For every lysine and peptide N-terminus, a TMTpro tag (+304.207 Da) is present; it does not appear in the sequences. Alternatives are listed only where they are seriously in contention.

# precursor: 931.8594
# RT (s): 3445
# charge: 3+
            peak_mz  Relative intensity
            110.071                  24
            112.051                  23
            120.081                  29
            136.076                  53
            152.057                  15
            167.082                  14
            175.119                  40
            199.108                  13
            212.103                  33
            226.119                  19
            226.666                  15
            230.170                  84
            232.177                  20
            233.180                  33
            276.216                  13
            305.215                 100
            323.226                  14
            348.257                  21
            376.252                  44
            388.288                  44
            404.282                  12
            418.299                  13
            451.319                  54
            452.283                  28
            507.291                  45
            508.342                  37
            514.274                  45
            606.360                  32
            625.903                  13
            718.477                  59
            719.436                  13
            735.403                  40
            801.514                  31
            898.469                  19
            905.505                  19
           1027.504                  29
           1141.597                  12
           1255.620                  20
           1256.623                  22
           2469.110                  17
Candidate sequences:
1. AMVEYEIDLQKM[+15.9949]PLGK (high)
Chemical formula: C107[13C]21H212N22[15N]6O35S2
Calculated mass: 2792.5638 Da
Explained intensity: 50%
Protein match: Poly [ADP-ribose] polymerase 1 (PARP1, P09874)
Organism: Homo sapiens
Precursor neutral mass: 2792.556 Da
Order not fixed by the main ion series: I7-D8, L9-M12, P13-L14
Peak identities: 451.319 -> y1 | 508.342 -> y2 | 718.477 -> y4 | 376.252 -> b1 | 507.291 -> b2 | 606.360 -> b3 | 735.403 -> b4 | 898.469 -> b5 | 1027.504 -> b6 | 1255.620 -> b8 | 801.514 -> y5-CH4SO | 348.257 -> a1 | 136.076 -> Imm-Y | 305.215 -> cleaved tag | 1256.623 -> b8 isotope

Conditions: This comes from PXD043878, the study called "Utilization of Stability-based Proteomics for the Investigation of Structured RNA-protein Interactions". Species sampled: Homo sapiens. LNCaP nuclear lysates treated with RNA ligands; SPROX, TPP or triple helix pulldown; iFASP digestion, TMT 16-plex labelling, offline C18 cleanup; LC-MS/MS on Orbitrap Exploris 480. The sample: strain: LNCaP; material: nuclear lysate. The protein sample was treated with trypsin for digestion. Setup: Orbitrap Exploris 480, HCD.